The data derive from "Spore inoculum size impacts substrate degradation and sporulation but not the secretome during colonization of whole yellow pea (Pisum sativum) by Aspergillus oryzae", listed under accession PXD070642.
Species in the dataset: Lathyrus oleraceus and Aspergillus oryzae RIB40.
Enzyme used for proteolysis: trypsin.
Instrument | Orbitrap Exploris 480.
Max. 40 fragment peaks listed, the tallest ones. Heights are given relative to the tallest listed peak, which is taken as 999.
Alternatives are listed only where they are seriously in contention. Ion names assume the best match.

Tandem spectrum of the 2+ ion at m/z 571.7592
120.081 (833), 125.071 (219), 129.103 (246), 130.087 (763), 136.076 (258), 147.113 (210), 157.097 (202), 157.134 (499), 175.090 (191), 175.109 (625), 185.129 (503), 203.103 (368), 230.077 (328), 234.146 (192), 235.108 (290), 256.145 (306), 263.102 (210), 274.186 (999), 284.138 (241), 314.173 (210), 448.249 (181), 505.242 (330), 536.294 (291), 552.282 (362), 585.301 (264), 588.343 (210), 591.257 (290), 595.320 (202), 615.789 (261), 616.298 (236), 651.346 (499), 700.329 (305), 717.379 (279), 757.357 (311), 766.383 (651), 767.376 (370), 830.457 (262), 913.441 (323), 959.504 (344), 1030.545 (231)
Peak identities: 120.08 = imm(F); 136.08 = imm(Y); 230.08 = b3; 274.19 = y2; 552.28 = y4; 651.35 = y5; 766.38 = y6; 913.44 = y7
Candidate: GGDFDVYDVR - very strong, 99%
PTMs: none
Molecular formula: C50H71N13O18
Mass error: -0.1 ppm
Explained intensity: 31%
Cleavages seen: 5 of 9
From protein: Carboxypeptidase (AO090012000706, Q2UC77)
Protein positions: 312-321
Species: Aspergillus oryzae
Precursor neutral mass: 1141.504 Da
Order not fixed by the main ion series: G1-D3, Y7-D8, V9-R10